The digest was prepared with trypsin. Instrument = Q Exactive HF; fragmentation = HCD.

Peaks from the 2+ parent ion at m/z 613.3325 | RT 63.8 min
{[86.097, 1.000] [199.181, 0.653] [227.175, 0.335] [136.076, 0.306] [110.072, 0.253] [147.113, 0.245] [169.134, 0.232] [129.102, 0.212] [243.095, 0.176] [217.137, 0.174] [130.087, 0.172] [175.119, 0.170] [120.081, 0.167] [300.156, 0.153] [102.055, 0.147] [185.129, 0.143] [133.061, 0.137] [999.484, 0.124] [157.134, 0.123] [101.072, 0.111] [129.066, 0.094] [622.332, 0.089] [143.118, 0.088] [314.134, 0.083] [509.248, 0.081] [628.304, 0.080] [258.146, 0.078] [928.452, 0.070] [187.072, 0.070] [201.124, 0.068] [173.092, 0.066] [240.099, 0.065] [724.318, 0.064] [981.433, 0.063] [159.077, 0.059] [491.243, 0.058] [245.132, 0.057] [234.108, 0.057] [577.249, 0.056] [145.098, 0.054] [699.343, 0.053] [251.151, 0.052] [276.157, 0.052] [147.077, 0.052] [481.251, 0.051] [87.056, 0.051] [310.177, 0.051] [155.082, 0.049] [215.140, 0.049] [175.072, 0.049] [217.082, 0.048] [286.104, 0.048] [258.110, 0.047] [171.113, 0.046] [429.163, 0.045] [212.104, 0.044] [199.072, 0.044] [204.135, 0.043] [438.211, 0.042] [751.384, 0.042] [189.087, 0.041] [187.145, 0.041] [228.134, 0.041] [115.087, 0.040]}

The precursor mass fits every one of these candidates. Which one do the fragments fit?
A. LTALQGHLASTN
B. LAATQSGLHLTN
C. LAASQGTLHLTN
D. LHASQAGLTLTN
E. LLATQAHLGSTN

E

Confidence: 0.99
Interpreted peaks: imm(L/I) (86.10) | imm(N) (87.06) | imm(Q) (101.07) | imm(H) (110.07) | y1 (133.06) | a2 (199.18) | y2-NH3 (217.08) | b2 (227.18) | y2 (234.11) | internal-LGS (258.15) | internal-TQAH (438.21) | y5 (491.24) | y6 (628.30) | y7 (699.34) | y9 (928.45) | y10 (999.48)